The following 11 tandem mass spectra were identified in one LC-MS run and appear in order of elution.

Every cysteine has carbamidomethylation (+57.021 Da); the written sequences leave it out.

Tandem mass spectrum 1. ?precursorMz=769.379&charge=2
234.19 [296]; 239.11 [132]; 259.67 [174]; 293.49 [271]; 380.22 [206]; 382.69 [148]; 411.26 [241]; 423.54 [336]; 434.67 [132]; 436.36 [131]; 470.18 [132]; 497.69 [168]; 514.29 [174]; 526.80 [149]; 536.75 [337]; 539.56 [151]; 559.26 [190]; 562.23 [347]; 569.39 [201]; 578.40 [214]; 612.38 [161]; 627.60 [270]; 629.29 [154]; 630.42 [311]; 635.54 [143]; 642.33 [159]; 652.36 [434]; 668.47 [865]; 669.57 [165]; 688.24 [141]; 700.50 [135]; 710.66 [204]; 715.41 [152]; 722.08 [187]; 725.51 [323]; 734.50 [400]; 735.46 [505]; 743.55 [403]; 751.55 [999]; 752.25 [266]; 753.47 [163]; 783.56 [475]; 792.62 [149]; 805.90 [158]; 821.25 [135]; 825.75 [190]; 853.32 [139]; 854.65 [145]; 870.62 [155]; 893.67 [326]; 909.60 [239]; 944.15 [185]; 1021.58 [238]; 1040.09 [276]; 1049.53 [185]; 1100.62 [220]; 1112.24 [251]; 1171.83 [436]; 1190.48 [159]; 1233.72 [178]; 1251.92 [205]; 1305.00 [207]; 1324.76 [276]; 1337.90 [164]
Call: IAQDAQKDAYEASK
How sure: good
Close rivals: none found
Modified residues: none
Backbone bonds with an ion: 5 of 13
Peak identities: y2 234.19; y6 668.47; y7 783.56; b6 627.60; b8 870.62; b11 1233.72; y9-H2O 1021.58; b4-NH3 411.26; y6+i 669.57

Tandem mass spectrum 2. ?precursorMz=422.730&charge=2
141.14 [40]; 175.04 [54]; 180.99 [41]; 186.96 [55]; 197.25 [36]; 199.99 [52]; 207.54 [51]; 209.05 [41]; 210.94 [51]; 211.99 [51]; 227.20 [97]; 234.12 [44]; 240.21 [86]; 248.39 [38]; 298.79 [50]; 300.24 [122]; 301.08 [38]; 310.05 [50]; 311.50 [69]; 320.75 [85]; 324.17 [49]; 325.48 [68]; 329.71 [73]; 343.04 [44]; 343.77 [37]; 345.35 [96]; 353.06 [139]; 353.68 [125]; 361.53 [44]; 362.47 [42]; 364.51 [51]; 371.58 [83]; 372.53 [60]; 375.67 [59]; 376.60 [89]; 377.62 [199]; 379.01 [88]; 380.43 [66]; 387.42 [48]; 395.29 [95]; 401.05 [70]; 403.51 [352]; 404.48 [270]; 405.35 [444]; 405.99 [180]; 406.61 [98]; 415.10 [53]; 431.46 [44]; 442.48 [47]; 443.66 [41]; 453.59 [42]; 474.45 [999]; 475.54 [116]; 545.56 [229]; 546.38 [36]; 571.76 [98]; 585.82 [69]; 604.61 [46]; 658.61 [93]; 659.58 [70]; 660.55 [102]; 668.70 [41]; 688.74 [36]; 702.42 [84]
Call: ADLAAVER
How sure: good
Close rivals: none found
Modified residues: none
Backbone bonds with an ion: 4 of 7
Peak identities: y3 403.51; y4 474.45; y5 545.56; y6 658.61; b3 300.24; b4 371.58; b5 442.48; y4+i 475.54; y5+i 546.38

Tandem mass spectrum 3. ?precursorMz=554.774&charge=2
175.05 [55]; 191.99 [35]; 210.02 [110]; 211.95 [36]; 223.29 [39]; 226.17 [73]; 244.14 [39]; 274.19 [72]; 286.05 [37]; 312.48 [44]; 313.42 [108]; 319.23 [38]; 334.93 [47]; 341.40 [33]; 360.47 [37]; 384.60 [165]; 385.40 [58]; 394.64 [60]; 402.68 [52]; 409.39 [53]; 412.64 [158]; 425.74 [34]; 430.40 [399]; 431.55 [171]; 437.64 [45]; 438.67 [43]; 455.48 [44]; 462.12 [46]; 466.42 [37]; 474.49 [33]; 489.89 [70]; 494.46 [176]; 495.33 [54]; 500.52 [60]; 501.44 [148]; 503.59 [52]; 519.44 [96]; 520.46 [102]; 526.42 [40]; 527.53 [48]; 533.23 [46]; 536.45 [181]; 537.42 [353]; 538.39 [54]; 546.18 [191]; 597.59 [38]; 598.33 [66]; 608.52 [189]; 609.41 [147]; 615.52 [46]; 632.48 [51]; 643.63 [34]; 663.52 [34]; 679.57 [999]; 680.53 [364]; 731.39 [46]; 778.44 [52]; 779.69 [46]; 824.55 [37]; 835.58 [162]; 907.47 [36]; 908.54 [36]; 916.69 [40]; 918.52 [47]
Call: ADSGVANGYVR
How sure: firm
Close rivals: none found
Modified residues: none
Backbone bonds with an ion: 5 of 10
Peak identities: y4 494.46; y5 608.52; y6 679.57; y10^2 519.44; b3 274.19; b5 430.40; b6 501.44; b7 615.52; b4-H2O 313.42; b7-NH3 598.33; b10-H2O 916.69; y8 or b9 835.58; precursor-H2O^2 546.18; y4+i 495.33; y6+i 680.53

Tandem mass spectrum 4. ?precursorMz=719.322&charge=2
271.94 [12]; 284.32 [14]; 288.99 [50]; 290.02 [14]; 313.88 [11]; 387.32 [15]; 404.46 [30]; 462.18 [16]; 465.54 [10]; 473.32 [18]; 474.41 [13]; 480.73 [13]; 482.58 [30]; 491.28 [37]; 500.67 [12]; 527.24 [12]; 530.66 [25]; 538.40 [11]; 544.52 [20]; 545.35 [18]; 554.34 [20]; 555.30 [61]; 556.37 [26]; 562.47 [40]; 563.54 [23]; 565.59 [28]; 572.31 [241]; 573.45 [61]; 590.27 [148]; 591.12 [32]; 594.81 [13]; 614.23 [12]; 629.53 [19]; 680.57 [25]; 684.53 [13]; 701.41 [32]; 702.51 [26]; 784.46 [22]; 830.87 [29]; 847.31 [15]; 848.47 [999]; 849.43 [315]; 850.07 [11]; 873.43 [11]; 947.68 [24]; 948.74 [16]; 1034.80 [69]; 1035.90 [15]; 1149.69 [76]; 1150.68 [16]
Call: CQDSVPADSIM[Oxidation]AK
How sure: firm
Close rivals: none found
Modified residues: oxidation on M11
Backbone bonds with an ion: 6 of 12
Peak identities: y5 565.59; y6 680.57; y8 848.47; y9 947.68; y10 1034.80; y11 1149.69; b3 404.46; b4 491.28; b5 590.27; b5-H2O 572.31; a5 562.47; b5+i 591.12; y8+i 849.43; y9+i 948.74; y10+i 1035.90; y11+i 1150.68

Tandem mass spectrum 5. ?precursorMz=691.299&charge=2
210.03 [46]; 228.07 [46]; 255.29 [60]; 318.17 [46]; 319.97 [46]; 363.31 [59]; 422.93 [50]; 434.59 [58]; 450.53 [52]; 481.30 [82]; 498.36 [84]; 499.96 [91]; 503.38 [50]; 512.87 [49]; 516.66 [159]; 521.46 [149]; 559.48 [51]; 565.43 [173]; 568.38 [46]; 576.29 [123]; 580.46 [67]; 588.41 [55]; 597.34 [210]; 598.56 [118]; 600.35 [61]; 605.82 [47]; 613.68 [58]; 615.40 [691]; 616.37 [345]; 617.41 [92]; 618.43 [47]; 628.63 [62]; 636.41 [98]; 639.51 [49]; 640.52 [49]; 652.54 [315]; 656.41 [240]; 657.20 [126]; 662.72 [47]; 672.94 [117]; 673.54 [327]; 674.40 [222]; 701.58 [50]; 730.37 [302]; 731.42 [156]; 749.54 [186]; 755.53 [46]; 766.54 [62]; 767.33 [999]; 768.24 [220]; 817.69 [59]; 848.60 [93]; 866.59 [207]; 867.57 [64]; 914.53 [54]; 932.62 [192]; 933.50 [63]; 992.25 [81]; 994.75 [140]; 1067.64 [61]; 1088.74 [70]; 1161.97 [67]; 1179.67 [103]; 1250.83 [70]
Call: TASQQVDSDSCAL
How sure: firm
Close rivals: none found
Modified residues: only the fixed ones
Backbone bonds with an ion: 9 of 12
Peak identities: y3 363.31; y4 450.53; y5 565.43; y6 652.54; y7 767.33; y8 866.59; y9 994.75; b5 516.66; b6 615.40; b7 730.37; b8 817.69; b9 932.62; b11 1179.67; b12 1250.83; y7-H2O 749.54; y8-H2O 848.60; b5-H2O 498.36; b9-H2O 914.53; b6+i 616.37; b7+i 731.42; y7+i 768.24; y8+i 867.57; b9+i 933.50

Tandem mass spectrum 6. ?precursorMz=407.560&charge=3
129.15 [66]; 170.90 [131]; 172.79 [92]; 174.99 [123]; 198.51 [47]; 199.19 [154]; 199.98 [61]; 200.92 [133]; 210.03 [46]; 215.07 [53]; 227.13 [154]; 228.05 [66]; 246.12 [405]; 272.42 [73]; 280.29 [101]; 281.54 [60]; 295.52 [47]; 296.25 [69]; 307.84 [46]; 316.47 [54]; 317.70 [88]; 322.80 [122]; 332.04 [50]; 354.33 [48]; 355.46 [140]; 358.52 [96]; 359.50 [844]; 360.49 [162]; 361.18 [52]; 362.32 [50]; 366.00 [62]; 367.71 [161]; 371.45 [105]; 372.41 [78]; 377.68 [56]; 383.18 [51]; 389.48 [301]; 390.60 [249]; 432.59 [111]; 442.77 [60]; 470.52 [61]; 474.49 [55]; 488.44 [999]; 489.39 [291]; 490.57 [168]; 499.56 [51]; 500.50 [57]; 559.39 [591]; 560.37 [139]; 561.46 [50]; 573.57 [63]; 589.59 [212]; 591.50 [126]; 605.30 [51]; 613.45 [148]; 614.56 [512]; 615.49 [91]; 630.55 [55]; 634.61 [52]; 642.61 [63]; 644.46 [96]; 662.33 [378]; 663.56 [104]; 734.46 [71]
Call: VKDFTAAEIAR
How sure: firm
Close rivals: none found
Modified residues: none
Backbone bonds with an ion: 5 of 10
Peak identities: y1 174.99; y2 246.12; y3 359.50; y5 559.39; y5^2 280.29; y6 630.55; b5 591.50; b5^2 296.25; b6 662.33; b6-H2O 644.46; b6-H2O^2 322.80; b7-H2O^2 358.52; y4 or b9^2 488.44; y3+i 360.49; y5+i 560.37

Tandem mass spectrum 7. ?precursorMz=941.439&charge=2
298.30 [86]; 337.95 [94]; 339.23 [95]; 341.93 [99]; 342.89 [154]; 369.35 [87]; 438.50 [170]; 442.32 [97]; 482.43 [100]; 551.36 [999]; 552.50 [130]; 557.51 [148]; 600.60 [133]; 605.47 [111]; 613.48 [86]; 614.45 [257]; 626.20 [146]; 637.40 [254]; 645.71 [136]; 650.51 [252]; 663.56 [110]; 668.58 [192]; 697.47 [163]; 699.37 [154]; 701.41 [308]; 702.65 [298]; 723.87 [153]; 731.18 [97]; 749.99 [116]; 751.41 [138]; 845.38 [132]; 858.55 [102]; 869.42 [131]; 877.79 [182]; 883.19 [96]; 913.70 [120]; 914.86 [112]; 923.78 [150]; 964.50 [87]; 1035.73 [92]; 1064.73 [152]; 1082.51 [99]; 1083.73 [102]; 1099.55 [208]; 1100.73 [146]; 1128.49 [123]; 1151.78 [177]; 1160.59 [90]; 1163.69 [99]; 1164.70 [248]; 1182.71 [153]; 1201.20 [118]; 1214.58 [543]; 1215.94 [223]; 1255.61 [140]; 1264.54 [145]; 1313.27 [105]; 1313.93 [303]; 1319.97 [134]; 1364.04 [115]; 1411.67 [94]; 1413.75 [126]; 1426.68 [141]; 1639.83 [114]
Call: EPTQIVDGNQVSM[Oxidation]EYR
How sure: firm
Close rivals: none found
Modified residues: oxidation on M13
Backbone bonds with an ion: 6 of 15
Peak identities: y4 614.45; y5 701.41; y9 1099.55; y10 1214.58; y11 1313.93; y12 1426.68; b6 668.58; b5-H2O 551.36; b6-H2O 650.51; b10-H2O 1064.73; b11-H2O 1163.69; b11-NH3 1164.70; b10 or y9-NH3 1082.51; y9+i 1100.73

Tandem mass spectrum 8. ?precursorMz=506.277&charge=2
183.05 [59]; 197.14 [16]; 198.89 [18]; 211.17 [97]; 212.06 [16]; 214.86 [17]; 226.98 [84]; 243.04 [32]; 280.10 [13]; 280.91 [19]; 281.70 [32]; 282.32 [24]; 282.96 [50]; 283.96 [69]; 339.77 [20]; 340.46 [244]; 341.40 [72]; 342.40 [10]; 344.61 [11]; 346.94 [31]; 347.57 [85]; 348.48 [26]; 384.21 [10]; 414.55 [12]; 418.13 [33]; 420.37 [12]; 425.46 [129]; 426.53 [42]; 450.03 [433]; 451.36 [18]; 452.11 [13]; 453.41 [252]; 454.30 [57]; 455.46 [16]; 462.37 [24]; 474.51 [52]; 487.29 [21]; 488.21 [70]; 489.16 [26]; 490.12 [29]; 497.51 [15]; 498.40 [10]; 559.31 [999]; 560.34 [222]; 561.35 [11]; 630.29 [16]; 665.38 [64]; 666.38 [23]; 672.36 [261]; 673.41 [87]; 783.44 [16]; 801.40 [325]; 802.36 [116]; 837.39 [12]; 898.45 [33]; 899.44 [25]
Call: LPELPDTAR
How sure: firm
Close rivals: none found
Modified residues: none
Backbone bonds with an ion: 6 of 8
Peak identities: y4 462.37; y5 559.31; y6 672.36; y7 801.40; y8 898.45; y8^2 450.03; b2 211.17; b4 453.41; b6 665.38; b4+i 454.30; y5+i 560.34; b6+i 666.38; y6+i 673.41; y7+i 802.36

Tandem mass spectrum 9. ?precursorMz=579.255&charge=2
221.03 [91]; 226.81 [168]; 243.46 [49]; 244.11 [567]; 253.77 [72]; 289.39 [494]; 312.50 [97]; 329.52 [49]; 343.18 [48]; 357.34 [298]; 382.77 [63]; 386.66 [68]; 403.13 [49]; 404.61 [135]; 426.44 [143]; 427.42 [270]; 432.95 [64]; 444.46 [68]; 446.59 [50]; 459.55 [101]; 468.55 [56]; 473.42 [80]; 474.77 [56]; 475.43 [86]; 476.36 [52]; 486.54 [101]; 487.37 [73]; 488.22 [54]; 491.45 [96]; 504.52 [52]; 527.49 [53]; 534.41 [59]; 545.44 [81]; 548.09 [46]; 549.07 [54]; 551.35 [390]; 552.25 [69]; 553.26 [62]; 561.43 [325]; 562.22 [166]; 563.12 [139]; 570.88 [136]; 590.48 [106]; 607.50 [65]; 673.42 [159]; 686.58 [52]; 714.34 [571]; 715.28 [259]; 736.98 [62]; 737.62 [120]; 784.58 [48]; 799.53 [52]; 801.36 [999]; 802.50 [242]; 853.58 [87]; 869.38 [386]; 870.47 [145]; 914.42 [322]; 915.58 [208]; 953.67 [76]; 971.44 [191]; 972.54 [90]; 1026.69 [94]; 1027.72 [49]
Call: WGLSYM[Oxidation]DNR
How sure: firm
Close rivals: none found
Modified residues: oxidation on M6
Backbone bonds with an ion: 6 of 8
Peak identities: y2 289.39; y4 551.35; y5 714.34; y6 801.36; y7 914.42; y8 971.44; y8^2 486.54; b2 244.11; b3 357.34; b7 869.38; y4+i 552.25; y5+i 715.28; y6+i 802.50; b7+i 870.47; y7+i 915.58; y8+i 972.54

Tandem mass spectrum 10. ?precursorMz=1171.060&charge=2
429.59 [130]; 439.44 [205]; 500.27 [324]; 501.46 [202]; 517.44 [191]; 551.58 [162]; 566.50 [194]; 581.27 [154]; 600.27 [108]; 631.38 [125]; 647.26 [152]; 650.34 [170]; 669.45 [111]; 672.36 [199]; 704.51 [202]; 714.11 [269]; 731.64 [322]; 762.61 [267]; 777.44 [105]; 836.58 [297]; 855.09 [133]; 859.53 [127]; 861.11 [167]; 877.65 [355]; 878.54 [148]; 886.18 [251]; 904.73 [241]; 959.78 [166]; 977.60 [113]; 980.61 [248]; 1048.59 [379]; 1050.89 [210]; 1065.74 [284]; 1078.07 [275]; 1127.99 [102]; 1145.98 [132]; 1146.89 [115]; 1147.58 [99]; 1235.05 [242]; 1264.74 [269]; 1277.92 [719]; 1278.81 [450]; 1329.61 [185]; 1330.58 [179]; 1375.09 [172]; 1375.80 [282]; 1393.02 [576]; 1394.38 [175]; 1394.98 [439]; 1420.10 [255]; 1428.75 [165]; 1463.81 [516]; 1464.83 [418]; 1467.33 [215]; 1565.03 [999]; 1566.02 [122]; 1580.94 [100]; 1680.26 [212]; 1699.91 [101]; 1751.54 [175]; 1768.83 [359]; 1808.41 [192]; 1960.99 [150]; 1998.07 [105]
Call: FDSGAGEITADVTTVDTSGATPTK
How sure: good
Close rivals: none found
Modified residues: none
Backbone bonds with an ion: 7 of 23
Peak identities: y8 762.61; y9 877.65; y13 1277.92; y14 1393.02; y15 1463.81; y16 1565.03; b8 777.44; b13 1264.74; y9-H2O 859.53; y14-NH3 1375.80; y5 or b6-H2O 517.44; y13+i 1278.81; y16+i 1566.02

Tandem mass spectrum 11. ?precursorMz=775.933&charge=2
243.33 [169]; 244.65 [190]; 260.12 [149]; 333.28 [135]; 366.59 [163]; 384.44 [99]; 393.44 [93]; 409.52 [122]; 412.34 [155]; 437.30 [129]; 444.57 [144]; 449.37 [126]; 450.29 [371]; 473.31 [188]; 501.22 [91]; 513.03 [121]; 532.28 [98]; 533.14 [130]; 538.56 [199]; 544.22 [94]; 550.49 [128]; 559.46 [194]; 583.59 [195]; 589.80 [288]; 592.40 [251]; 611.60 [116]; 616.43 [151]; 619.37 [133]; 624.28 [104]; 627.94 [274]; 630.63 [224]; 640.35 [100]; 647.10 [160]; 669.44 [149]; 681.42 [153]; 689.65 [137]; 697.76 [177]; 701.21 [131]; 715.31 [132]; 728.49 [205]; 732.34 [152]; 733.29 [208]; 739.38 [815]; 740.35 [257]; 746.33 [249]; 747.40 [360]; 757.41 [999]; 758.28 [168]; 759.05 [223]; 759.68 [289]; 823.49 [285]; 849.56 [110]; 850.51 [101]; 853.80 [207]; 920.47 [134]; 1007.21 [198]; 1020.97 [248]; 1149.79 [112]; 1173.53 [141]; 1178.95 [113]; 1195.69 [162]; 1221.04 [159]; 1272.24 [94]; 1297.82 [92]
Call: SAGPKPVADAIAAAALQ
How sure: good
Close rivals: none found
Modified residues: none
Backbone bonds with an ion: 5 of 16
Peak identities: y2 260.12; y5 473.31; y6 544.22; y8 728.49; b9 823.49; b13 1149.79; b7-H2O 619.37

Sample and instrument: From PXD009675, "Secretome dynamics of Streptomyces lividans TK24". The sample is from Streptomyces lividans TK24. Conditions of this sample: strain: TK24; material: culture supernatant (secretome); medium: minimal medium; time: late-log exponential phase; method: in-solution digestion. The protein sample was treated with trypsin for digestion. Peptides were fragmented with CID. Fragment masses are of low resolution, good to about 0.5 m/z.